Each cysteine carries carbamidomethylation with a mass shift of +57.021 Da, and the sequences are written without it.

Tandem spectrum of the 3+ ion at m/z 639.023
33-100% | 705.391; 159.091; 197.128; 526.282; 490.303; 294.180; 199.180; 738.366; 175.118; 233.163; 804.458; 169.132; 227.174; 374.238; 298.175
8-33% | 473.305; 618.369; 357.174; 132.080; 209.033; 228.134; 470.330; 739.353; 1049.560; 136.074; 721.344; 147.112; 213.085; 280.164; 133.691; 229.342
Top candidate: FLPVTIDPDIVSGAPVFK - 90%
Backbone bonds with an ion: 6 of 17
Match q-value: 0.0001
Protein's organism: Nitrospira moscoviensis
Observed mass: 1914.047 Da
Order not fixed by the main ion series: F1-I10, S12-A14
Fragment assignments:
ion	m/z
y1	147.112
y3++	197.128
a2	233.163
int. PVT-H2O	280.164
y2	294.180
int. PVT	298.175
y4	490.303
int. PVTID	526.282
y7	705.391
y8	804.458

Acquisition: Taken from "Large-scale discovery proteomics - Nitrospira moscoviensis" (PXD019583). The sample under study is from Nitrospira moscoviensis. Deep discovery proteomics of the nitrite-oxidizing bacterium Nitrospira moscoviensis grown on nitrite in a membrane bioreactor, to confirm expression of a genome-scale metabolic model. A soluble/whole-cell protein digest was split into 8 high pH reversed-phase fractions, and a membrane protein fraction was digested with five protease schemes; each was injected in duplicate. Sample details: run type: fraction series; strain: M-1; genome: NZ_CP011801.1; material: cells; medium: NOB mineral salts medium with nitrite; setting: membrane bioreactor, steady state; extract: soluble protein fraction, high pH reversed-phase fractionated; fraction: high pH fraction 7. Digestion of the proteins employed trypsin. What were the spectra measured on? Q Exactive.